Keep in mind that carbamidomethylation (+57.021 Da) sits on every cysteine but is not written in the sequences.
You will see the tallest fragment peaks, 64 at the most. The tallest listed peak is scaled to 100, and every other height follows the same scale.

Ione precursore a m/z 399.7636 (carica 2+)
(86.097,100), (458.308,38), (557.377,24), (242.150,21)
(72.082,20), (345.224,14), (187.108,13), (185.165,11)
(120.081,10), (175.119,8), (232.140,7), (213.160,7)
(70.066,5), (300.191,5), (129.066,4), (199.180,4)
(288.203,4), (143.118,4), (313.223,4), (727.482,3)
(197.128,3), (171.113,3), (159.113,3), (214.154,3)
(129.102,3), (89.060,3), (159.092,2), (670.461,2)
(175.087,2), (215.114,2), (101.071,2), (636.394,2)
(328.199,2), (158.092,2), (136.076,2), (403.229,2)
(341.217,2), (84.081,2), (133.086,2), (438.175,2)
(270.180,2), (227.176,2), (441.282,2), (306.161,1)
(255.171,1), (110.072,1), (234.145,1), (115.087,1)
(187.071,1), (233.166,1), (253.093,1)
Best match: AGLVLLGR
How sure: very strong
Elemental formula: C36H67N11O9
Calculated monoisotopic mass: 797.5123 Da
Precursor error: +0.4 ppm
Matched intensity: 80%
Bond coverage: 7 of 7
Protein match: Amidase family protein (MXAN_2852, Q1D8G0)
Location: 111-118
Protein's organism: Myxococcus xanthus
Stretches of unproven order: none
Fragment annotation:
y1 175.119
y2 232.140
y3 345.224
y4 458.308
y5 557.377
y6 670.461
y7 727.482
b2 129.066
b3 242.150
b4 341.217
y1-NH3 158.092
y2-NH3 215.114
y3-NH3 328.199
y4-NH3 441.282
a2 101.071
a3 214.154
a4 313.223
int GL-CO 143.118
int GL 171.113
int LV-CO 185.165
int LL-CO 199.180
int LV 213.160
int LL 227.176
int GLV 270.180
imm(V) 72.082
imm(L/I) 86.097

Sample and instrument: Biological source: Myxococcus xanthus DK 1622. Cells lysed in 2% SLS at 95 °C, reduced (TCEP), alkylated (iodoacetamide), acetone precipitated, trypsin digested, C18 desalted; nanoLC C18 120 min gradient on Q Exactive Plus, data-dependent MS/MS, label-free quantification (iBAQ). Sample details: strain: DK1622 derivative. The digest was prepared with trypsin.